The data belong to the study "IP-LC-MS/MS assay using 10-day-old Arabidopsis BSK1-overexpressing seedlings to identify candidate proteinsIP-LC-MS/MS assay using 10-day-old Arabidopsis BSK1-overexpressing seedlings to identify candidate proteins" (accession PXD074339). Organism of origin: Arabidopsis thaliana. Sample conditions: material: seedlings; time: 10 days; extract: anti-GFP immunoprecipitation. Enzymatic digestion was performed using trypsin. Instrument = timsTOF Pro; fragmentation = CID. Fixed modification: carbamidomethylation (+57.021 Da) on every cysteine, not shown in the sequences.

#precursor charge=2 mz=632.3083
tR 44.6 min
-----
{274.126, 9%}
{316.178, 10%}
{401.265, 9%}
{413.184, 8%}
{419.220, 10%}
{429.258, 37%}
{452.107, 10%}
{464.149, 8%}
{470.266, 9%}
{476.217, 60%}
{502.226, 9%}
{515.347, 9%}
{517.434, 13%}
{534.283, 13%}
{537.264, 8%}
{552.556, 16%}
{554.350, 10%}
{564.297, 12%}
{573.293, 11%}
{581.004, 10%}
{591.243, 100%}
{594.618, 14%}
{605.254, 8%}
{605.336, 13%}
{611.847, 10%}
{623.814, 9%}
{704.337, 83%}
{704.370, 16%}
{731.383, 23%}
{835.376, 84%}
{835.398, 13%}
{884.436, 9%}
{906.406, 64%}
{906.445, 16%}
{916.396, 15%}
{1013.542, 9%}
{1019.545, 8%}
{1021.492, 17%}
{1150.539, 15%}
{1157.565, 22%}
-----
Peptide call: LMIAMLN(deam)GDER (99%)
Molecular formula: C52H90N14O18S2
Monoisotopic mass: 1262.5999 Da
Mass error: +1.7 ppm
Matched intensity: 54%
Cleavages seen: 6 of 10
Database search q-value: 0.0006
Interpreted peaks: y4 = 476.217, y5 = 591.243, y6 = 704.337, y7 = 835.376, y8 = 906.406, y10 = 1150.539, b4 = 429.258, a4 = 401.265